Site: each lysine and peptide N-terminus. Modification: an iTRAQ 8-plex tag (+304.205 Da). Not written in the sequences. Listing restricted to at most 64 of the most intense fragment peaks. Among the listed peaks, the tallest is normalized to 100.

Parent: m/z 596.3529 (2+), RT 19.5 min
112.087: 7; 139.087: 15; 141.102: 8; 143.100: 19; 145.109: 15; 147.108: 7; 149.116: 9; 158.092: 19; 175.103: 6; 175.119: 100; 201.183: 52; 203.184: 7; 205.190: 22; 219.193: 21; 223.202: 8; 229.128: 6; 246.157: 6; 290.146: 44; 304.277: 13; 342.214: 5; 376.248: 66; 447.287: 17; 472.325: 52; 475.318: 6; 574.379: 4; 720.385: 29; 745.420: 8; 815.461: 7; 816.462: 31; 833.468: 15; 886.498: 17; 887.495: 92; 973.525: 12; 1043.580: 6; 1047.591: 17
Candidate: AAASDLLAR 0.99
Modifications: only the fixed ones
Precursor mass error: -1.1 ppm
Matched intensity: 48%
Bond coverage: 6 of 8
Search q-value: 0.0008
From protein: Spectrin beta chain (A0A3Q1EEU2)
Position in protein: 1182-1190
Species: Acanthochromis polyacanthus
Observed mass: 1190.691 Da
Assigned peaks: 175.119 y1; 376.248 b1; 472.325 y4; 816.462 y8; 720.385 b5; 158.092 y1-NH3; 447.287 b2; 833.468 b6; 745.420 y7; 815.461 b6-H2O; 112.087 Imm-R-NH3; 229.128 y2-NH3; 246.157 y2; 342.214 y3-NH3

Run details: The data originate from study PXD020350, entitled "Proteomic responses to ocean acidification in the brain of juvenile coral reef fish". organism=Acanthochromis polyacanthus. Conditions of this sample: material: whole brain; time: juvenile, 5 weeks old; extract: protein, tryptic peptides, SCX fractionated; mixed channels: control and elevated CO2 (short-term, long-term, inter-generational) for sensitive and tolerant parental phenotypes. Enzymatic digestion was performed using trypsin. Spectra from Q Exactive HF.